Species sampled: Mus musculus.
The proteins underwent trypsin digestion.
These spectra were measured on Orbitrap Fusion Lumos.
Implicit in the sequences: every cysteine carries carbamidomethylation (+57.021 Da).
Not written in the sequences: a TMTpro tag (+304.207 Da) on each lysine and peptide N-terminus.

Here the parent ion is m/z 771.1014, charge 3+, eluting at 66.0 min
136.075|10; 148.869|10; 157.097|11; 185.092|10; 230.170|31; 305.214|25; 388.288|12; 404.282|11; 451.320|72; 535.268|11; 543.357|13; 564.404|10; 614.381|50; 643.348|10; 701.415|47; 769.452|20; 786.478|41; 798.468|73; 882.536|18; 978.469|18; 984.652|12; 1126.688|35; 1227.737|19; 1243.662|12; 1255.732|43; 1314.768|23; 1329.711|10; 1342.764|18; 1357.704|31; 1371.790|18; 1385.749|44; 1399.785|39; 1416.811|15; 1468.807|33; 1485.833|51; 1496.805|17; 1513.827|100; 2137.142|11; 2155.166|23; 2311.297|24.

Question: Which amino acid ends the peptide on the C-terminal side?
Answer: Residue: lysine (K).

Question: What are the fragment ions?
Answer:
ion	m/z
y1 +K	451.320
y2 +Y	614.381
y3 +S	701.415
y4 +P	798.468
b1 +V	404.282
b4 +RPE	786.478
b7 +IIN	1126.688
b8 +E	1255.732
b9 +S	1342.764
b10 +G	1399.785
b11 +N	1513.827
b2-NH3	543.357
b4-NH3	769.452
b5-NH3	882.536
b11-NH3	1496.805
a8	1227.737
a9	1314.768
a10	1371.790
a11	1485.833
p	2311.297
int(PS-CO)	157.097
int(PS)	185.092
immonium Y	136.075
tag ion	305.214

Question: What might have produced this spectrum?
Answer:
- VRPEIINESGNPSYK	0.99

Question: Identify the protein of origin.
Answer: Thioredoxin domain-containing protein 12 (Txndc12, Q9CQU0), residues 122 to 136.

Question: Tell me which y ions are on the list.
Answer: y1, y2, y3 and y4.

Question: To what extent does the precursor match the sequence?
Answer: The computed m/z is 771.1016; the error is therefore -0.2 ppm.

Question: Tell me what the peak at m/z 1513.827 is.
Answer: Peak m/z 1513.827 -> b11: the first 11 residues (VRPEIINESGN), charge 1+.